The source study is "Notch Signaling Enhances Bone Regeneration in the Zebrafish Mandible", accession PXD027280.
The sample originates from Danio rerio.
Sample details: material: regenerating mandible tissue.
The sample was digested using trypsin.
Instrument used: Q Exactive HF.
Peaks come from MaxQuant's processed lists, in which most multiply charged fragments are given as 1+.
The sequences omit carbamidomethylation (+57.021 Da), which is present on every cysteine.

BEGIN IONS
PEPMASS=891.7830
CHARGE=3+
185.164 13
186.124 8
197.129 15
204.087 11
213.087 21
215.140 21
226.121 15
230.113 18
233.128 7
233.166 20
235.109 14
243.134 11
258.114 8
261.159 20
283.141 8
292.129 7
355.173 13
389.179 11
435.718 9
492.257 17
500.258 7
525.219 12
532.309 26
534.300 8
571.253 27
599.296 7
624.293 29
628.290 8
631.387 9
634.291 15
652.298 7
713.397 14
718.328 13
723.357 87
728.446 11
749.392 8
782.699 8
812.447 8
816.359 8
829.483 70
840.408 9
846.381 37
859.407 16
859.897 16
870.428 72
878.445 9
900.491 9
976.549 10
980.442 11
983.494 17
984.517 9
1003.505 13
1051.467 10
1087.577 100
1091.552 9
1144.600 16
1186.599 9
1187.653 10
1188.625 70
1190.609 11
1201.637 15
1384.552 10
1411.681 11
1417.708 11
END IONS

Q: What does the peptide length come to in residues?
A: Number of residues: 24.

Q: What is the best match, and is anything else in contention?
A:
- HCNIVVFISSVDNPDFPTVGLNTK, 99%

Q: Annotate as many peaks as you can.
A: 213.09 -> int(PD), 233.17 -> int(FI-CO), 261.16 -> int(FI), 435.72 -> b7++, 492.26 -> b8++, 525.22 -> b4+, 532.31 -> y5+, 624.29 -> b5+, 631.39 -> y6+, 723.36 -> b6+, 812.45 -> y8-NH3+, 829.48 -> y8+, 840.41 -> b15-H2O++, 870.43 -> b7+, 976.55 -> y9+, 983.49 -> b8+, 1091.55 -> y10+, 1188.63 -> y11+, 1417.71 -> y13+

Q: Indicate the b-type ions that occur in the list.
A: b4, b5, b6, b7 and b8.

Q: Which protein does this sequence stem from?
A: Glycoprotein-N-acetylgalactosamine 3-beta-galactosyltransferase 1-B (c1galt1lb, Q7SYI5), residues 114 to 137.